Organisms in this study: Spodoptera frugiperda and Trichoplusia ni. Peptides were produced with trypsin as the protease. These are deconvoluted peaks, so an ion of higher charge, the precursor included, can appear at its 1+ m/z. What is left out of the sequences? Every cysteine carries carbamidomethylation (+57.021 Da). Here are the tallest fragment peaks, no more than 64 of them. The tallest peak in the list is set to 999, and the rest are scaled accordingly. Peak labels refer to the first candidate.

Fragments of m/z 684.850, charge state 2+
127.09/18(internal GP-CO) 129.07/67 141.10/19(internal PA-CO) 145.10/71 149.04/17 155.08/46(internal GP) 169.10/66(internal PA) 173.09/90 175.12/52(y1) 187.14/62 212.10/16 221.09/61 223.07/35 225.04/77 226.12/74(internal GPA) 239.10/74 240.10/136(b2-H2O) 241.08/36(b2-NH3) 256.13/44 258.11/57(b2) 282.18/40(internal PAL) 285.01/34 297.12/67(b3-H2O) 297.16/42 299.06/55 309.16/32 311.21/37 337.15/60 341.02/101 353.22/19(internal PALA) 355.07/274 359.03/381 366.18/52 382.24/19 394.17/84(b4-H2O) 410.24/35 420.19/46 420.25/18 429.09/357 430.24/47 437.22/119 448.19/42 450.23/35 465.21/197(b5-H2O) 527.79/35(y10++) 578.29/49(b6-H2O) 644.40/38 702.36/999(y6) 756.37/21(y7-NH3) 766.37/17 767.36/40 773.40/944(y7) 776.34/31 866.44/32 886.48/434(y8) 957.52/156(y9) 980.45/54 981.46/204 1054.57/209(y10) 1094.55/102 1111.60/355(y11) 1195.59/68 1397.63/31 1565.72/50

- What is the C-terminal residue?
  Arginine, symbol R.

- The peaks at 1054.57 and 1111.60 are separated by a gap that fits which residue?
  Peak-to-peak difference 57.03; matches glycine (G), residue mass 57.02.

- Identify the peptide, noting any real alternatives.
  EQGPALAPADIMR
How sure: almost certain, 99%

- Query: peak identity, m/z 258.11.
  Assignment for m/z 258.11: b2, i.e. the first 2 residues (EQ), charge 1+.

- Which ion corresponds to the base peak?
  The ion at m/z 702.36 is y6, corresponding to the last 6 residues (PADIMR), charge 1+.